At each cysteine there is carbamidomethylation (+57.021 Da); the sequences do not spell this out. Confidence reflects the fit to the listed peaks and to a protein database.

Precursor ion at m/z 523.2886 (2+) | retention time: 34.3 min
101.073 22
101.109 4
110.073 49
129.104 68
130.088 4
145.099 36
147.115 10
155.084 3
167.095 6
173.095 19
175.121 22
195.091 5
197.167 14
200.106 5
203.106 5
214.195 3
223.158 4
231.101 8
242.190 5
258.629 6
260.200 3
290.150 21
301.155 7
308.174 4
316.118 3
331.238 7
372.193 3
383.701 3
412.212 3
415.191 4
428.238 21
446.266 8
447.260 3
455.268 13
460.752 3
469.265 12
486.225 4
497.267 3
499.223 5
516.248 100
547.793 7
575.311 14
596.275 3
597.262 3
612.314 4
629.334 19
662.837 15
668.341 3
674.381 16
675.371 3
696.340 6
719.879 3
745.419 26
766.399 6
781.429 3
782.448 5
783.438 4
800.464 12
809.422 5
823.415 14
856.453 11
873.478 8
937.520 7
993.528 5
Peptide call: TAQAVEDAIK [confident, 99%]
Mods: none
Elemental formula: C44H76N12O17
Error: +16.7 ppm
Explained intensity: 41%
Bond coverage: 8 of 9
Protein match: Aldo/keto reductase (CKN69_04545, A0A5F0MG25)
Protein positions: 27-36
Measured neutral mass: 1044.563 Da
Identified fragments: 101.073 immonium Q, 101.109 immonium K, 129.104 y1-H2O, 130.088 y1-NH3, 145.099 a2, 147.115 y1, 155.084 b2-H2O, 173.095 b2, 260.200 y2, 301.155 b3, 316.118 int EDA, 331.238 y3, 372.193 b4, 415.191 int AVED, 428.238 y8-H2O 2+, 446.266 y4, 575.311 y5, 674.381 y6, 745.419 y7, 856.453 y8-NH3, 873.478 y8
Apparently also in the isolation window: KITETGLGHIPEDR/3 at m/z 522.62, with 175.121 y1, 242.190 b2, 290.150 y2, 516.248 y4, 629.334 y5, 766.399 y6, 800.464 b8, 823.415 y7, 937.520 b9, 993.528 y9

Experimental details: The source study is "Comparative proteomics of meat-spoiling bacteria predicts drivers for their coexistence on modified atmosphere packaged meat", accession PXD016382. Conditions of this sample: material: bacterial cells; medium: meat simulation medium; time: exponential growth phase. The digest was prepared with trypsin. Tandem mass spectra were obtained on Q Exactive HF-X by means of HCD fragmentation.